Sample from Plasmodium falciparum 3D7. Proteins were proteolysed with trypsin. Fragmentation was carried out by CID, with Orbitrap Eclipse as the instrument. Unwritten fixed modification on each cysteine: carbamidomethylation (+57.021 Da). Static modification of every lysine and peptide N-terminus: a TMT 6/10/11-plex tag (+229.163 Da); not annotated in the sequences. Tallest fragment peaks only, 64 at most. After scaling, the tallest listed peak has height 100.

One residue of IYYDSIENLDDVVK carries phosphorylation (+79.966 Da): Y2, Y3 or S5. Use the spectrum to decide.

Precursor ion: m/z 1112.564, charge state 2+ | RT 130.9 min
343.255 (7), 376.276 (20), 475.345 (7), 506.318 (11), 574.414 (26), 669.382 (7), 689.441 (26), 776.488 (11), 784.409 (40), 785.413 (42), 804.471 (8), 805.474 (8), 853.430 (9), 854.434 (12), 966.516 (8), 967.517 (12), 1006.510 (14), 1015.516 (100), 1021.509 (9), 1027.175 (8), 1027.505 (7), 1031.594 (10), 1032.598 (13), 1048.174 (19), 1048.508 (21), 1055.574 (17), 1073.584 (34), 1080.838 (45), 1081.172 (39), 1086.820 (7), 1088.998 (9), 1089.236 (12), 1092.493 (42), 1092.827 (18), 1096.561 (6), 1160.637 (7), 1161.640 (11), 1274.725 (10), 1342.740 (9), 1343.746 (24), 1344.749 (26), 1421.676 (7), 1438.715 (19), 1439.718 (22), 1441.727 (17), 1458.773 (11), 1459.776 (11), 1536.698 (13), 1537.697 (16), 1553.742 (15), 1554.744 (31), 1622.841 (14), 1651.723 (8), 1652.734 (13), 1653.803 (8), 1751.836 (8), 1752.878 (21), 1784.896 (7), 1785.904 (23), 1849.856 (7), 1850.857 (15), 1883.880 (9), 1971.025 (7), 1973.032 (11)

b3 at 669.382 and b4 at 784.409 will fit S5 but will not fit Y3. A modification at S5 accounts for b2 at 506.318, b3 at 669.382 and b4 at 784.409, whereas one at Y2 does not. The site is S5, and the peptide is written IYYDS[+79.9663]IENLDDVVK.

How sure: very high, 99%
Matched peaks: {"784.41": "b4", "574.41": "y3", "689.44": "y4", "376.28": "y1", "506.32": "b2", "1031.59": "y7", "1342.74": "y10-H3PO4", "853.43": "b5-H3PO4", "966.52": "b6-H3PO4", "805.47": "y5 isotope", "804.47": "y5", "475.35": "y2", "343.26": "b1", "1160.64": "y8", "669.38": "b3"}